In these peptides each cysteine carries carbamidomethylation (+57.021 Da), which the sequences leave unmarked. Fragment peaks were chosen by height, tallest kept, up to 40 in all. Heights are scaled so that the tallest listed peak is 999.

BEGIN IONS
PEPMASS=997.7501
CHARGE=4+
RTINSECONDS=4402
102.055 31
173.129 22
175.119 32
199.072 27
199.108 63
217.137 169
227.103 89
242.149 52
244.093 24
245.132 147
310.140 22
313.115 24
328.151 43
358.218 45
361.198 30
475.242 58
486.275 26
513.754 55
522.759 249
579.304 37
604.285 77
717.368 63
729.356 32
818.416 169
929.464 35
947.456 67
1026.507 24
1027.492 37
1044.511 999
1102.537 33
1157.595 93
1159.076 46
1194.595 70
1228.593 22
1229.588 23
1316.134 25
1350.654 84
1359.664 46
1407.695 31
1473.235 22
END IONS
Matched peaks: 175.12 is y1, 361.20 is y2, 475.24 is y3, 604.29 is y4, 717.37 is y5, 818.42 is y6, 947.46 is y7, 1044.51 is y8, 522.76 is y8(2+), 1157.60 is y9, 579.30 is y9(2+), 245.13 is b2, 358.22 is b3, 486.28 is b4, 729.36 is b6, 1102.54 is b18(2+), 1159.08 is b19(2+), 1194.60 is b20(2+), 1316.13 is b23(2+), 1359.66 is b24(2+), 1026.51 is y8-H2O, 1027.49 is y8-NH3, 513.75 is y8-H2O(2+), 1350.65 is b24-H2O(2+), 1407.70 is b25-NH3(2+), 217.14 is a2, 199.11 is int PE-CO, 227.10 is int PE, 242.15 is int LQ, 244.09 is int QD, 310.14 is int PET-H2O, 328.15 is int PET, 102.06 is imm. E
Best candidate: MLLQQDLSSYKFPHLQNCLAGGESLLPETLENWR
P(correct): 0.99
Modified residues: only the fixed ones; Mass error: +1.4 ppm; Cleavages seen: 18 of 33; Protein match: Acyl-coenzyme A synthetase ACSM2B, mitochondrial (ACSM2B, Q68CK6); Stretches of unproven order: M1-L2, Q5-D6, L7-C18, G21-E23

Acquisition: The sample was obtained from Homo sapiens. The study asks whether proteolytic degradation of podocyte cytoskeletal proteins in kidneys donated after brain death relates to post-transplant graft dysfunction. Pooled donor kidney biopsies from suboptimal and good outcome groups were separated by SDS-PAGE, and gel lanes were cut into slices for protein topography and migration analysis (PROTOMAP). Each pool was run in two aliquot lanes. Sample conditions: run type: fraction series; material: kidney cortex biopsy, pooled; fraction: gel slice 12. Proteins were cut into peptides with trypsin. The experiment used Q Exactive HF as its mass spectrometer.